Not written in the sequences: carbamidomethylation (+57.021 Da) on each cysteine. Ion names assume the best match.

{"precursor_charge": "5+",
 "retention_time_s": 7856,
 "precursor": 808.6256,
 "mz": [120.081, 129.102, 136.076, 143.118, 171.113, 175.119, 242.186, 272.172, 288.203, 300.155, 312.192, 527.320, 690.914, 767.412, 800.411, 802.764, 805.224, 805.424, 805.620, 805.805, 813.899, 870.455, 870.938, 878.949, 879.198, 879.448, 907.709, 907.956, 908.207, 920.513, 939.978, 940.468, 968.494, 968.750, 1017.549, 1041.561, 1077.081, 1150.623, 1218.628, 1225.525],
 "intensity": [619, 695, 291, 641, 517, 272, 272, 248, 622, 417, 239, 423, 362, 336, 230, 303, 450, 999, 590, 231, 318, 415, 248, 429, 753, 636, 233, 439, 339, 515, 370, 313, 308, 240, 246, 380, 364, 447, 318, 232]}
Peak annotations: 120.081 [imm F], 136.076 [imm Y], 143.118 [a2], 171.113 [b2], 175.119 [y1], 242.186 [int LK], 288.203 [y2], 527.320 [b5], 690.914 [y11++], 767.412 [y19+++], 805.224 [precursor-NH3^5], 805.424 [precursor-NH3^5 isotope], 805.620 [precursor-NH3^5 2nd isotope], 813.899 [b14++], 920.513 [y15++], 1041.561 [y8], 1077.081 [y18++], 1150.623 [y19++]
Match: AVLKDPNDHTVCYLLFANQSEKDILLRPELEELR
Certainty: fairly confident
Other contenders: none
Elemental formula: C179H288N48O56S
Calculated monoisotopic mass: 4038.0885 Da
Bond coverage: 10 of 33
Observed mass: 4038.092 Da

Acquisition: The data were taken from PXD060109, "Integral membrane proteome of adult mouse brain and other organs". The specimen is from Mus musculus. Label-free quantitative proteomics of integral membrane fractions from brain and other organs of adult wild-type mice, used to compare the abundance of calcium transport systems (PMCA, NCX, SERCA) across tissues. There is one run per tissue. Conditions of this sample: genotype: wild type; material: skeletal muscle; extract: integral membrane fraction (carbonate-extracted); time: adult. Cleaved with trypsin.